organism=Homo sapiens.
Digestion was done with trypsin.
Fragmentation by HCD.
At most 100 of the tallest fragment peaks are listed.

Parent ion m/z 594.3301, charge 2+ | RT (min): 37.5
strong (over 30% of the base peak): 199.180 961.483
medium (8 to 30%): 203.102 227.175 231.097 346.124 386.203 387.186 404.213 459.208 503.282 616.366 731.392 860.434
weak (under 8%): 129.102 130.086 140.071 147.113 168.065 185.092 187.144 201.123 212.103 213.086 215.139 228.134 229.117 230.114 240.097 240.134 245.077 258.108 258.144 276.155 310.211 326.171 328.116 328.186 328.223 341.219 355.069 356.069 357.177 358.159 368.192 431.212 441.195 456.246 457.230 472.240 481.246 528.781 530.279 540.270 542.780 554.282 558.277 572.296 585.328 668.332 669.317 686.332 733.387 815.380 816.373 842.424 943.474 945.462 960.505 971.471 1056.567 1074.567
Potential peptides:
1. LITQ[Deamidated]DLVQEK	70%
2. LLTQ[Deamidated]DLVQEK	25%
Annotated peaks (first sequence): 199.180: a2 | 961.483: y8 | 731.392: y6 | 227.175: b2 | 404.213: y3 | 860.434: y7 | 503.282: y4 | 346.124: int TQ[Deamidated]D | 616.366: y5 | 387.186: y3-NH3 | 386.203: y3-H2O | 459.208: int ITQ[Deamidated]D | 203.102: int TQ[Deamidated]-CO | 231.097: int TQ[Deamidated] | 1074.567: y9 | 585.328: parent-H2O++ | 276.155: y2 | 258.144: y2-H2O | 258.108: int QE | 147.113: y1 | 129.102: y1-H2O | 528.781: y9-H2O++ | 842.424: y7-H2O | 943.474: y8-H2O | 215.139: int IT | 328.223: b3 | 328.186: int DLV | 229.117: int DL | 228.134: int VQ | 240.097: int QE-H2O | 358.159: int Q[Deamidated]DL | 310.211: b3-H2O | 130.086: y1-NH3 | 201.123: int DL-CO | 213.086: int TQ[Deamidated]-H2O | 572.296: b5 | 328.116: int TQ[Deamidated]D-H2O | 481.246: y8++ | 187.144: int IT-CO | 245.077: int Q[Deamidated]D | 554.282: b5-H2O | 357.177: int VQE | 472.240: y8-H2O++ | 341.219: int LVQ | 456.246: int DLVQ | 457.230: int Q[Deamidated]DLV | 230.114: int QE-CO